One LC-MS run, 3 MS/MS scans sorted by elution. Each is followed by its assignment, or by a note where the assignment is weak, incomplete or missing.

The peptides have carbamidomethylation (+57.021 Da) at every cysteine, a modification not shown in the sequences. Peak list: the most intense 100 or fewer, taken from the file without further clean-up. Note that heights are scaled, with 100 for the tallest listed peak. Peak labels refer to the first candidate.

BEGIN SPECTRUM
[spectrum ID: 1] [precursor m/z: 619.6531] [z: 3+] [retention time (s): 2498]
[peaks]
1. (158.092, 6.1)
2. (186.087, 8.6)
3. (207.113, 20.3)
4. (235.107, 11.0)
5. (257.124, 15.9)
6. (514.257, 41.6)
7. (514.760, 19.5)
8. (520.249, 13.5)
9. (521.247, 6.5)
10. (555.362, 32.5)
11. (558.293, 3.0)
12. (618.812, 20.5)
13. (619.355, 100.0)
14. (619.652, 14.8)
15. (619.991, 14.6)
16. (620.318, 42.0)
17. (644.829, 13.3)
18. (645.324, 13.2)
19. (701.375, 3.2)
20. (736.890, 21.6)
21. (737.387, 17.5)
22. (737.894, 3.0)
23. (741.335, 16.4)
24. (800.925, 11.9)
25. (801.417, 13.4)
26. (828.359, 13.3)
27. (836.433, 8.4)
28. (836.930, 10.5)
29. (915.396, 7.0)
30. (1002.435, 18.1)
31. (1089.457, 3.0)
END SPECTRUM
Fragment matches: 644.83: y11^2 | 701.38: y12^2 | 736.89: y13^2 | 800.93: y14^2 | 836.43: y15^2 | 186.09: b2 | 257.12: b3 | 158.09: a2 | 619.65: prec^3 | 619.99: prec^3 iso1 | 645.32: y11^2 iso1 | 737.39: y13^2 iso1 | 737.89: y13^2 iso2 | 836.93: y15^2 iso1
Peptide call: NAAQAIHQRPQPSEPGR
Probability: 0.90
Monoisotopic mass: 1855.9401 Da; Backbone bonds with an ion: 5 of 16; Precursor neutral mass: 1855.937 Da; Residues whose order the peaks leave open: N1-A2, H7-R17

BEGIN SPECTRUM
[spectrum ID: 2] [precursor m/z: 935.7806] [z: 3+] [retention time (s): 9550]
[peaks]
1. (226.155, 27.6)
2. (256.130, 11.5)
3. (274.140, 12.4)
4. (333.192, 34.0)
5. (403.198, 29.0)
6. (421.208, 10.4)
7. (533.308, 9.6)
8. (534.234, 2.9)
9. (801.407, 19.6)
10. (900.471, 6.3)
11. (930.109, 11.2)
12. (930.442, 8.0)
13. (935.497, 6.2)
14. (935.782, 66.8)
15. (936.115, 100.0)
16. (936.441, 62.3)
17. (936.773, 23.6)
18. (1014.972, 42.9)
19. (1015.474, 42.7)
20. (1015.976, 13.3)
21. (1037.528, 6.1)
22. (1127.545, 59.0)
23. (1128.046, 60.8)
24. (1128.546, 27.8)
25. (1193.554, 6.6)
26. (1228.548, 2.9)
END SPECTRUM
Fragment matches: 333.19: y2 | 533.31: y4 | 801.41: y6 | 900.47: y7 | 1037.53: y8 | 1014.97: y18^2 | 1127.55: y20^2 | 274.14: b3 | 421.21: b4 | 256.13: b3-H2O | 403.20: b4-H2O | 534.23: b5-H2O | 930.11: prec-NH3^3 | 935.78: prec^3 | 226.16: int(PK) | 930.44: prec-NH3^3 iso1 | 936.12: prec^3 iso1 | 936.44: prec^3 iso2 | 936.77: prec^3 iso3 | 1015.47: y18^2 iso1 | 1015.98: y18^2 iso2 | 1128.05: y20^2 iso1 | 1128.55: y20^2 iso2
Peptide call: TATFMPKPLYGDNGSGMHVHMSIWK
Probability: 0.45
Alternative assignments: TATFMPKPLYGDNGSGMHVHMSLWK [0.45]
Precursor neutral mass: 2804.320 Da

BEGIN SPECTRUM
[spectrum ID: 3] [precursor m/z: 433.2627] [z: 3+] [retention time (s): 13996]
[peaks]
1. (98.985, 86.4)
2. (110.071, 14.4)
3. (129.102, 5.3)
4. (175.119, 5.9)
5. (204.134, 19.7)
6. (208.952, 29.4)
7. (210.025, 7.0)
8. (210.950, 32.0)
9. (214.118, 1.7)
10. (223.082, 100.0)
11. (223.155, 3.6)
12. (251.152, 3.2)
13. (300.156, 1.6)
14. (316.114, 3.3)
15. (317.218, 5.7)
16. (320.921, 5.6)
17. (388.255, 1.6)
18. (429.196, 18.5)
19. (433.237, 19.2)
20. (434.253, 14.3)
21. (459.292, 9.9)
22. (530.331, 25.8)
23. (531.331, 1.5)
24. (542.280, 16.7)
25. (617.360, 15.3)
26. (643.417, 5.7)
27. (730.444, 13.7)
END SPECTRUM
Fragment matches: 204.13: y2 | 317.22: y3 | 388.26: y4 | 459.29: y5 | 530.33: y6 | 643.42: y7 | 300.16: b3 | 429.20: b4 | 542.28: b5 | 129.10: y1-H2O | 214.12: int(AAA) | 316.11: int(DAE) | 531.33: y6 iso1
Peptide call: LDAELLLAAAIGK
Probability: 0.95
Monoisotopic mass: 1296.7653 Da; Backbone bonds with an ion: 9 of 12; Precursor neutral mass: 1296.766 Da; Residues whose order the peaks leave open: L1-A3, G12-K13

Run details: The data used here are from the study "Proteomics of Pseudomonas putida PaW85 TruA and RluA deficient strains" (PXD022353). Species: Pseudomonas putida KT2440. Sample conditions: strain: PaW85 (KT2440 isogenic); material: whole cells; genotype: wild type; medium: M9 glucose + casamino acids; time: mid-log phase. Digestion protease: trypsin. The instrument used was LTQ Orbitrap XL.